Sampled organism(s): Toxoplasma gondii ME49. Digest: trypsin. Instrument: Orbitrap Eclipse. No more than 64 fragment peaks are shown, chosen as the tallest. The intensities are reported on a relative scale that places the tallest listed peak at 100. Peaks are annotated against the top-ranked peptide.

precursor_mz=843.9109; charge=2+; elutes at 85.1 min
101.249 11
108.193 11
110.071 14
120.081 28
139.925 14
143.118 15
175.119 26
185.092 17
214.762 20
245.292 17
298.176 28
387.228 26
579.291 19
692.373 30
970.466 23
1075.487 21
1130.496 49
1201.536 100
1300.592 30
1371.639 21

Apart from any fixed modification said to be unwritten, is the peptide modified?
Yes, this peptide carries carbamidomethylation on C7.

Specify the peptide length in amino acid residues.
It has 15 residues.

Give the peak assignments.
120.081 is Imm-F, 175.119 is y1, 185.092 is b2-18, 298.176 is b3-18, 387.228 is b4, 579.291 is y5, 692.373 is y6, 970.466 is y8, 1130.496 is y9, 1201.536 is y10, 1300.592 is y11, 1371.639 is y12

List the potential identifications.
TTLAVAC(cam)YDLGEFAR - 99%

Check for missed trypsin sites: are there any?
Missed sites: 0.

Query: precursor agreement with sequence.
Compared with the calculated m/z (843.9114), the error amounts to -0.6 ppm.